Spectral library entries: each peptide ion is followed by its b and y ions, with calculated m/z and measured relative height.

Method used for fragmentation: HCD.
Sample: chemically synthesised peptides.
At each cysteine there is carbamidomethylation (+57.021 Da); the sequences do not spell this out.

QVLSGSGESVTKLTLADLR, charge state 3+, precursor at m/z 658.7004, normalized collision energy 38
175.119:710 (y1+)
228.134:320 (b2+)
288.203:1000 (y2+)
341.218:70 (b3+)
403.230:70 (y3+)
474.267:260 (y4+)
572.304:60 (b6+)
587.351:170 (y5+)
688.399:580 (y6+)
701.899:40 (y13++)
773.925:110 (y15++)
801.483:650 (y7+)
817.441:210 (y16++)
873.983:70 (y17++)
929.578:330 (y8+)
1030.625:630 (y9+)
1129.694:130 (y10+)
1216.726:160 (y11+)

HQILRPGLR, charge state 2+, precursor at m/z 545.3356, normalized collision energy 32
175.119:1000 (y1+)
266.125:570 (b2+)
379.209:130 (b3+)
412.777:60 (y7++)
442.277:410 (y4+)
476.806:250 (y8++)
492.293:50 (b4+)
648.394:260 (b5+)
711.462:50 (y6+)
824.547:170 (y7+)
915.552:300 (b8+)
952.605:130 (y8+)

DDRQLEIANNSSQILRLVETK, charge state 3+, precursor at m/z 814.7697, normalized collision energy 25
248.160:800 (y2+)
786.939:200 (y14++)
1033.553:200 (b18++)
1098.074:1000 (b19++)

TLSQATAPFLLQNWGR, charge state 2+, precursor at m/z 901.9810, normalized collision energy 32
175.119:40 (y1+)
215.139:160 (b2+)
232.140:60 (y2+)
302.171:30 (b3+)
418.220:40 (y3+)
430.230:20 (b4+)
501.267:50 (b5+)
532.263:80 (y4+)
565.809:30 (y9++)
602.314:20 (b6+)
660.321:90 (y5+)
673.352:10 (b7+)
773.405:120 (y6+)
886.489:70 (y7+)
1033.558:40 (y8+)
1130.611:1000 (y9+)
1201.648:220 (y10+)
1302.695:280 (y11+)
1373.732:160 (y12+)
1501.791:20 (y13+)
1588.823:40 (y14+)

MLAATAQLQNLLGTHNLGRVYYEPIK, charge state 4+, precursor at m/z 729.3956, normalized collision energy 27
147.113:110 (y1+)
245.132:1000 (b2+)
316.169:620 (b3+)
357.250:240 (y3+)
387.206:150 (b4+)
486.292:10 (y4+)
488.254:70 (b5+)
549.626:40 (y14+++)
559.291:50 (b6+)
562.809:30 (y9++)
587.321:50 (y15+++)
619.351:20 (y10++)
625.016:20 (y16+++)
649.356:10 (y5+)
663.030:40 (y17+++)
676.372:50 (y11++)
687.349:60 (b7+)
705.716:60 (y18+++)
743.411:140 (y19+++)
744.902:80 (y12++)
782.419:10 (b15++)
786.097:160 (y20+++)
795.425:70 (y13++)
800.433:30 (b8+)
809.776:280 (y21+++)
810.430:280 (b22+++)
812.419:20 (y6+)
823.936:560 (y14++)
843.459:390 (y22+++)
867.138:240 (y23+++)
880.478:460 (y15++)
890.817:590 (y24+++)
911.487:40 (y7+)
928.512:80 (y25+++)
937.020:140 (y16++)
994.042:320 (y17++)
1042.535:20 (b10+)
1058.071:310 (y18++)
1114.613:270 (y19++)
1155.619:20 (b11+)
1178.642:120 (y20++)
1214.161:60 (y21++)
1215.142:60 (b22++)
1264.685:30 (y22++)

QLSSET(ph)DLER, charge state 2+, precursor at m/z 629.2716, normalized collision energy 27
175.119:300 (y1+)
242.150:370 (b2+)
304.162:270 (y2+)
329.182:260 (b3+)
417.246:290 (y3+)
465.184:280 (y7++)
508.700:230 (y8++)
532.273:180 (y4+)
713.287:150 (y5+)
842.329:150 (y6+)
929.361:260 (y7+)
1016.393:1000 (y8+)
1129.477:140 (y9+)

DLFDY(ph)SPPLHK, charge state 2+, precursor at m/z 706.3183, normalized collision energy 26
147.113:60 (y1+)
229.118:260 (b2+)
284.172:90 (y2+)
376.187:60 (b3+)
397.256:10 (y3+)
461.215:40 (y7++)
491.214:50 (b4+)
494.309:70 (y4+)
518.729:90 (y8++)
591.361:340 (y5+)
592.263:1000 (y9++)
648.805:70 (y10++)
678.393:170 (y6+)
734.243:50 (b5+)
821.275:50 (b6+)
918.328:10 (b7+)
921.423:180 (y7+)
1036.450:390 (y8+)
1128.465:20 (b9+)
1183.518:200 (y9+)
1265.524:50 (b10+)

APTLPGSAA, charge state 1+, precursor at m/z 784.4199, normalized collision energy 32
169.097:50 (b2+)
248.124:30 (y3+)
270.145:280 (b3+)
305.146:30 (y4+)
383.229:110 (b4+)
402.198:1000 (y5+)
480.282:10 (b5+)
515.282:80 (y6+)
537.303:10 (b6+)
624.335:20 (b7+)
695.372:20 (b8+)
713.383:20 (y8+)

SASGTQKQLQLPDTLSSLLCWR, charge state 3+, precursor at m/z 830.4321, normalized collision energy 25
159.076:50 (b2+)
175.119:60 (y1+)
246.108:20 (b3+)
361.198:100 (y2+)
394.698:20 (b8++)
404.178:20 (b5+)
451.241:60 (b9++)
515.270:400 (b10++)
521.229:320 (y3+)
532.236:40 (b6+)
571.812:370 (b11++)
620.338:20 (b12++)
634.313:390 (y4+)
660.331:30 (b7+)
674.340:1000 (y11++)
677.852:20 (b13++)
728.376:180 (b14++)
730.882:220 (y12++)
747.397:160 (y5+)
784.918:120 (b15++)
788.390:60 (b8+)
828.434:80 (b16++)
834.429:310 (y6+)
871.950:20 (b17++)
901.474:140 (b9+)
921.461:760 (y7+)
928.492:50 (b18++)
979.530:20 (y16++)
985.034:40 (b19++)
1029.532:320 (b10+)
1034.545:150 (y8+)
1043.559:20 (y17++)
1094.083:20 (y18++)
1122.594:30 (y19++)
1135.593:100 (y9+)
1142.616:700 (b11+)
1158.089:10 (b21++)
1166.110:40 (y20++)
1250.620:70 (y10+)
1347.673:780 (y11+)
1354.696:10 (b13+)
1460.757:60 (y12+)
1568.828:10 (b15+)

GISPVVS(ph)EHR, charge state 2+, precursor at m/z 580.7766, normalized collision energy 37
171.113:960 (b2+)
175.119:750 (y1+)
258.145:270 (b3+)
312.178:1000 (y2+)
355.198:80 (b4+)
441.220:210 (y3+)
452.208:280 (y7++)
495.724:40 (y8++)
608.219:230 (y4+)
707.287:90 (y5+)
903.408:100 (y7+)

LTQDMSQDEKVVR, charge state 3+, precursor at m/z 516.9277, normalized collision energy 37
175.119:1000 (y1+)
215.139:230 (b2+)
274.187:190 (y2+)
373.214:40 (y6++)
373.256:290 (y3+)
480.759:370 (y8++)
501.351:220 (y4+)
546.279:130 (y9++)
603.793:140 (y10++)
630.393:290 (y5+)
718.346:150 (y12++)
745.420:480 (y6+)
873.479:270 (y7+)
960.511:610 (y8+)
1091.551:180 (y9+)
1206.578:190 (y10+)

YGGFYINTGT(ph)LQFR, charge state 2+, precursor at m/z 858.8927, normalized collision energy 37
175.119:350 (y1+)
221.092:450 (b2+)
278.114:1000 (b3+)
322.187:190 (y2+)
425.182:310 (b4+)
450.246:200 (y3+)
563.330:280 (y4+)
1016.456:140 (y8+)
1129.540:200 (y9+)

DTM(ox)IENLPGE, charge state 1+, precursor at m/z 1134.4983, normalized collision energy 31
302.135:740 (y3+)
364.117:900 (b3+)
415.219:210 (y4+)
477.201:580 (b4+)
606.244:370 (b5+)
720.287:330 (b6+)
833.371:1000 (b7+)

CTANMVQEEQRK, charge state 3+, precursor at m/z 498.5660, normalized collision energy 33
147.113:620 (y1+)
262.086:200 (b2+)
303.214:110 (y2+)
409.212:170 (y6++)
431.272:250 (y3+)
447.166:280 (b4+)
458.746:170 (y7++)
524.266:220 (y8++)
560.315:290 (y4+)
578.206:250 (b5+)
616.806:530 (y10++)
667.330:280 (y11++)
689.358:570 (y5+)
817.416:1000 (y6+)
916.485:300 (y7+)
1047.525:80 (y8+)